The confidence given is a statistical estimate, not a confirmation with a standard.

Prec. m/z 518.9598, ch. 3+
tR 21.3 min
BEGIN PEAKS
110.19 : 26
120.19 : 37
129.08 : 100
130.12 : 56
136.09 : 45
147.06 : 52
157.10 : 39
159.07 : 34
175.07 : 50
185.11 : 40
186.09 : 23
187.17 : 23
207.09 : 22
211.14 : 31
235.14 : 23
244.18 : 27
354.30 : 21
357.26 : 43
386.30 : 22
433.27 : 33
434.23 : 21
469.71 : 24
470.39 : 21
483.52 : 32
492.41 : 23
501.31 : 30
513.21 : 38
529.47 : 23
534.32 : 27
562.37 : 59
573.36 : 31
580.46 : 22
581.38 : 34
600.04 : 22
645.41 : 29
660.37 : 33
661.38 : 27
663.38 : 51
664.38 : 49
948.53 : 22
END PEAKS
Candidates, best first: {"RIYETPSTHLPLK": 0.99}
Chemical formula: C71H115N19O20 | Precursor mass error: +0.6 ppm | Matched intensity: 37% | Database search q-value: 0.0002 | Protein: Protein translocase subunit SecY (secY, P57571) | Precursor neutral mass: 1553.858 Da
Ion assignments:
BEGIN PEAKS
110.19 : 26 immonium H
120.19 : 37 unknown
129.08 : 100 a1 or y1-H2O
130.12 : 56 unknown
136.09 : 45 immonium Y
147.06 : 52 y1
157.10 : 39 unknown
159.07 : 34 unknown
175.07 : 50 unknown
185.11 : 40 unknown
186.09 : 23 unknown
187.17 : 23 unknown
207.09 : 22 unknown
211.14 : 31 unknown
235.14 : 23 unknown
244.18 : 27 unknown
354.30 : 21 unknown
357.26 : 43 y3
386.30 : 22 unknown
433.27 : 33 b3
434.23 : 21 unknown
469.71 : 24 unknown
470.39 : 21 y4
483.52 : 32 unknown
492.41 : 23 unknown
501.31 : 30 unknown
513.21 : 38 p-H2O+++
529.47 : 23 unknown
534.32 : 27 a4 or b9-H2O++
562.37 : 59 unknown
573.36 : 31 unknown
580.46 : 22 unknown
581.38 : 34 unknown
600.04 : 22 b10++
645.41 : 29 b5-H2O
660.37 : 33 unknown
661.38 : 27 unknown
663.38 : 51 b5
664.38 : 49 unknown
948.53 : 22 b8
END PEAKS

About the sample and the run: Taxon: Buchnera aphidicola str. APS (Acyrthosiphon pisum). Sample details: strain: APS (symbiont of Acyrthosiphon pisum); material: Buchnera cells isolated from pea aphids; host: Acyrthosiphon pisum line LSR1, 4th instar. Digestion was done with trypsin. Spectrometer: Orbitrap Fusion. MS2 resolution: low (0.5 m/z tolerance).